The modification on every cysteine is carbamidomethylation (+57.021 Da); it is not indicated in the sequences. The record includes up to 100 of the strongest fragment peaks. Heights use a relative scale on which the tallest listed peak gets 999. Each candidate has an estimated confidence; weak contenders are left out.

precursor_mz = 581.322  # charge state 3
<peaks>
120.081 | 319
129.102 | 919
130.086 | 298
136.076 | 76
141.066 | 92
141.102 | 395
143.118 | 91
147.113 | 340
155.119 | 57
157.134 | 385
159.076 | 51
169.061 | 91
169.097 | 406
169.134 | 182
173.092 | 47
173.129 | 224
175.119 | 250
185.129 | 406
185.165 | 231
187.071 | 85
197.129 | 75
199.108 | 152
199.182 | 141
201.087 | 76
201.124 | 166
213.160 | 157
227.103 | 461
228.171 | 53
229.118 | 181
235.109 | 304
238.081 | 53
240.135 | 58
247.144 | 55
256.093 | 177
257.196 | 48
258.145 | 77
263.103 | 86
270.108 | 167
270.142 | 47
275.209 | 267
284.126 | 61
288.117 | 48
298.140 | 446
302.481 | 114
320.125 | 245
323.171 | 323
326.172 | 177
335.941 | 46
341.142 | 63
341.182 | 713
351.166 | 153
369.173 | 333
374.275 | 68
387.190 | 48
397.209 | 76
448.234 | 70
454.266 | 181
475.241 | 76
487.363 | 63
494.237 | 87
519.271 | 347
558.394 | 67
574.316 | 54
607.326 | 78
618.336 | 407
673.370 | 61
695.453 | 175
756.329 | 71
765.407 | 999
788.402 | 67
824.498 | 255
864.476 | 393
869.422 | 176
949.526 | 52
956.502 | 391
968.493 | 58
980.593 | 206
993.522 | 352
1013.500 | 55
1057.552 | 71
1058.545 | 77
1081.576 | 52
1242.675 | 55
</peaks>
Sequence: EGSLIDFGVEHAIVKK, probability 0.99
Mods: none
Explained intensity: 25%
Residues whose order the peaks leave open: E1-G2, S3-L4, D6-F7, G8-V9
Assigned peaks: 120.08 is immonium F, 129.10 is y(1)-H2O, 130.09 is y(1)-NH3, 147.11 is y(1), 159.08 is a(2), 169.06 is b(2)-H2O, 187.07 is b(2), 256.09 is b(3)-H2O, 257.20 is y(2)-H2O, 275.21 is y(2), 369.17 is b(4)-H2O, 374.28 is y(3), 387.19 is b(4), 487.36 is y(4), 558.39 is y(5), 695.45 is y(6), 824.50 is y(7), 980.59 is y(9), 1242.68 is y(11)

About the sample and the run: Source species: Microbacterium sp. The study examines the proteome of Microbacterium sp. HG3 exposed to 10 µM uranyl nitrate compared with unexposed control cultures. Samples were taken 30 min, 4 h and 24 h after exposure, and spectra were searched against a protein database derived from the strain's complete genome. Conditions of this sample: strain: HG3. The protease used was trypsin. Spectra from Q Exactive HF.